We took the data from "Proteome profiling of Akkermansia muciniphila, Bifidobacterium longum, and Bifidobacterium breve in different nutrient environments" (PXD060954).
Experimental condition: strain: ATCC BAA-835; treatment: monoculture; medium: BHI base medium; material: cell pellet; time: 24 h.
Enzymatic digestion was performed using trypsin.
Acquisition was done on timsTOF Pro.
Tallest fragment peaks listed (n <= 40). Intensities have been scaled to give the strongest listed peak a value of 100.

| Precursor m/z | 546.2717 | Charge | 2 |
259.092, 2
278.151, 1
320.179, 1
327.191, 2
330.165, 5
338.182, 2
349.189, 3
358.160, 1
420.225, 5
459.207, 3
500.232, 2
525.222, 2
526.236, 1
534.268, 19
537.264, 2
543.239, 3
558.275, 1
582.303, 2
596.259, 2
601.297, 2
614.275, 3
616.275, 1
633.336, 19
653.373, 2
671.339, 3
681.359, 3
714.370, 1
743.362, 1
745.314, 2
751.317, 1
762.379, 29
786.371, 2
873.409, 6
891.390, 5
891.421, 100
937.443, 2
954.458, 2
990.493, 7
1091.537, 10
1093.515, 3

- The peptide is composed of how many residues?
  Residue count: 10.

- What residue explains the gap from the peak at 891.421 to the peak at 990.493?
  A difference of 99.072 is observed; it matches valine (V), residue mass 99.068.

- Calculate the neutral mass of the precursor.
  1090.529 Da [(m/z − 1.00728) × 2].

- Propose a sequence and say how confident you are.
  TVEEVNAAMK
Certainty: 0.99

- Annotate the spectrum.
  891.421 (y8) | 762.379 (y7) | 534.268 (y5) | 633.336 (y6) | 1091.537 (precursor) | 990.493 (y9) | 873.409 (y8-H2O) | 420.225 (y4) | 330.165 (b3) | 349.189 (y3) | 459.207 (b4) | 537.264 (precursor-H2O++) | 259.092 (int(EE)) | 278.151 (y2) | 358.160 (int(VEE)) | 558.275 (b5)

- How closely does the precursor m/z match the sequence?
  We calculate m/z 546.2737, so the error is -3.7 ppm.

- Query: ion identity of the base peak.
  At m/z 891.421: y8, corresponding to the last 8 residues (EEVNAAMK), charge 1+.